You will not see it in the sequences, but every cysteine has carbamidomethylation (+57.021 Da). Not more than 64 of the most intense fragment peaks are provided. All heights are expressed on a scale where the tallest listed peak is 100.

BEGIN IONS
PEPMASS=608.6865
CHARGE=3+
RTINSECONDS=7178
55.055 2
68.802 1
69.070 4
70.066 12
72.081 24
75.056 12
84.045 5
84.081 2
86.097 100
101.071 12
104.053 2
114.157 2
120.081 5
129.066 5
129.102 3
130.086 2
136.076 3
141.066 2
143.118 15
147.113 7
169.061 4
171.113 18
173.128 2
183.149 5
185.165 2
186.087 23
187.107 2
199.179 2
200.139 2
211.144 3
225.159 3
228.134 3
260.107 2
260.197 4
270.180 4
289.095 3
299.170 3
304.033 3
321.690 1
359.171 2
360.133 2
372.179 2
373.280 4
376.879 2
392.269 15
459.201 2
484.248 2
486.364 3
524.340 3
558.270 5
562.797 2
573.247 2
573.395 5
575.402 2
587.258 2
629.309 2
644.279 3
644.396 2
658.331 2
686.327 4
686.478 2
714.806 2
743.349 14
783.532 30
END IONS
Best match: AVVCGAAGGIGQPLSLLLK - 99%
Chemical formula: C81H142N22O23S | Calculated mass: 1823.0339 Da | Error: +2.1 ppm | Matched intensity: 82% | Protein: malate dehydrogenase (CNAG_03266, J9VPV1) | Residues: 4-22 | Organism: Cryptococcus neoformans | Observed mass: 1823.038 Da
Peak labels: {"y1 +K": 147.11, "y2 +L": 260.20, "y3 +L": 373.28, "y4 +L": 486.36, "y5 +S": 573.40, "y6 +L": 686.48, "y7 +P": 783.53, "y7(2+)": 392.27, "b2 +AV": 171.11, "b3 +V": 270.18, "b6 +CGA": 558.27, "b7 +A": 629.31, "b8 +G": 686.33, "b9 +G": 743.35, "y1-H2O": 129.10, "y1-NH3": 130.09, "a2": 143.12, "a8": 658.33, "internal-GA": 129.07, "internal-PL-CO": 183.15, "internal-GQ": 186.09, "internal-PL": 211.14, "internal-GGI": 228.13, "internal-VC": 260.11, "internal-CGA": 289.10, "internal-IGQ": 299.17, "internal-VVC": 359.17, "internal-CGAA": 360.13, "internal-PLSLL": 524.34, "Imm-P": 70.07, "Imm-V": 72.08, "Imm-Q-NH3": 84.05, "Imm-K-NH3": 84.08, "Imm-L/I": 86.10, "Imm-Q": 101.07}

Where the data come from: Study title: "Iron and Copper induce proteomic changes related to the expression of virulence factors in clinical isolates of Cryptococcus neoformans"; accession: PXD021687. Sample: Cryptococcus neoformans VNI. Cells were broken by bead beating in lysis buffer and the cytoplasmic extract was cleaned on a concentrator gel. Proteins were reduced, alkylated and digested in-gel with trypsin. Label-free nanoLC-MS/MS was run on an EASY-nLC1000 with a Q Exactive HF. Experimental condition: strain: clinical isolate 2807 (VNI); material: cytoplasmic protein extract of yeast cells; medium: minimal medium. Digested with trypsin. The instrument was Q Exactive HF.